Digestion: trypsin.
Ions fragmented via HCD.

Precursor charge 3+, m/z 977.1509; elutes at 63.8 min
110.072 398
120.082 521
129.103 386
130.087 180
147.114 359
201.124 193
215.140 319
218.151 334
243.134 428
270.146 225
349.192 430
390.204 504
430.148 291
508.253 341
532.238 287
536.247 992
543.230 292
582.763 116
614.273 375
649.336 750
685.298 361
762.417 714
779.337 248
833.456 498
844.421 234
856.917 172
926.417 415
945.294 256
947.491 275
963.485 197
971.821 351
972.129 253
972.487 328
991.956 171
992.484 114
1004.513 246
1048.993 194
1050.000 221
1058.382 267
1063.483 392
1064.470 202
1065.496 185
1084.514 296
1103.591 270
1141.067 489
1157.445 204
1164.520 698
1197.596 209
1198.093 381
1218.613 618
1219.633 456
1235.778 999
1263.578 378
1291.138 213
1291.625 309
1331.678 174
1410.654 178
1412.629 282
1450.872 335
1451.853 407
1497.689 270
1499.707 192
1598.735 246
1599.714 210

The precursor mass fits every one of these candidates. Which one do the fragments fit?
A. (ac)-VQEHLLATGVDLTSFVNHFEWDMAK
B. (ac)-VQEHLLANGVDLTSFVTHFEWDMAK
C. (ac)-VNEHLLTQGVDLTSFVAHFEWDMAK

Chosen: B ((ac)-VQEHLLANGVDLTSFVTHFEWDMAK).

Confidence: 0.99
Peak identities:
H immonium 110.07
F immonium 120.08
y1-18 129.10
y1-17 130.09
y1 147.11
y2-17 201.12
LT internal 215.14
y2 218.15
b2 270.15
y3 349.19
a4 508.25
y8^2+ 532.24
b4 536.25
y9^2+ 582.76
b5 649.34
b6 762.42
y6 779.34
b7 833.46
y22^3+ 844.42
y7 926.42
b8 947.49
b9 1004.51
y18^2+ 1048.99
y8 1063.48
y19^2+ 1084.51
b10 1103.59
y20^2+ 1141.07
y9 1164.52
y21^2+ 1197.60
y21^2+ isotope 1198.09
b11 1218.61
y10 1263.58
b22^2+ 1291.14
y11 1410.65
y12 1497.69
y13 1598.74